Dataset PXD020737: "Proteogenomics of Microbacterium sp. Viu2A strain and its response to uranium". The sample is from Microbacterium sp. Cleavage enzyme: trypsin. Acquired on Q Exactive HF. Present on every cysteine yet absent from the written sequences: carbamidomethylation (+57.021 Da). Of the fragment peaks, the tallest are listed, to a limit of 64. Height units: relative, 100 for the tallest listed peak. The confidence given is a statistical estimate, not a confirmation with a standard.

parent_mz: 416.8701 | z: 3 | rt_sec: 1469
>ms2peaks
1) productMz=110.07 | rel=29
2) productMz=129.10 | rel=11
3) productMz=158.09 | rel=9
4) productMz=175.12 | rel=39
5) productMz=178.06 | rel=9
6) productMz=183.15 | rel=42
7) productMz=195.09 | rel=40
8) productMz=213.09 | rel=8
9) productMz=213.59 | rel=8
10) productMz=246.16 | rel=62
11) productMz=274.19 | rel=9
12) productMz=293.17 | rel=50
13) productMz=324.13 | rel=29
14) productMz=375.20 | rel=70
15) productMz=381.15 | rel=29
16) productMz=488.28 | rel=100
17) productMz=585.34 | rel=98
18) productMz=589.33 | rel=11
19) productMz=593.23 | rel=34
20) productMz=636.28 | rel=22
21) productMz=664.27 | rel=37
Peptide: GHEGPDAPLEAR
Assignment confidence: firm
Modified residues: none | Monoisotopic mass: 1247.5895 Da | Precursor mass error: -0.8 ppm | Intensity explained: 88% | Cleavages seen: 9 of 11 | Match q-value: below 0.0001 | Neutral mass: 1247.588 Da
Ion assignments:
mz,ion
110.07,immonium H
158.09,y1-NH3
175.12,y1
195.09,b2
213.09,int(PD)
246.16,y2
293.17,y5²⁺
324.13,b3
375.20,y3
381.15,b4
488.28,y4
585.34,y5
593.23,b6
636.28,a7
664.27,b7